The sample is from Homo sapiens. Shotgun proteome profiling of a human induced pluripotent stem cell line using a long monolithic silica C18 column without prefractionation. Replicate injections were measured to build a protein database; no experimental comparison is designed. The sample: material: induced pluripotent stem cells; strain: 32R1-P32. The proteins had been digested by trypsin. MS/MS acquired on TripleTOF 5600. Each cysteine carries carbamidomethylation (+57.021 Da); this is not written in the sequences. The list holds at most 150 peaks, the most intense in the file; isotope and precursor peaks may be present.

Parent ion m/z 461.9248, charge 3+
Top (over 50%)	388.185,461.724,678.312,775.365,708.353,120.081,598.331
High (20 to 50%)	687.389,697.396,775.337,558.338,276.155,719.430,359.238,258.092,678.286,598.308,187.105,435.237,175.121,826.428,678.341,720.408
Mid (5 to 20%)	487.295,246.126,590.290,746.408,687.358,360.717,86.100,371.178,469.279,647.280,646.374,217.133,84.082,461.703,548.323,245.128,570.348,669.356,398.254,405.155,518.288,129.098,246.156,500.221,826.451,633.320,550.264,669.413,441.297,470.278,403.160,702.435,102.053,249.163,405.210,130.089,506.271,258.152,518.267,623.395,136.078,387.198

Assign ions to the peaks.
y1 175.121
y2 246.156
y3 359.238
b3 398.254
b7-NH3++ 405.210
a4 441.297
b4 469.279
y4 487.295
y5 558.338
b5 598.331
y6-H2O 669.356
y6 687.389
b6 697.396
b7 826.451

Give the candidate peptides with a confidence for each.
RIQAEVEAQLAR
Match probability: 0.99
Could also be: none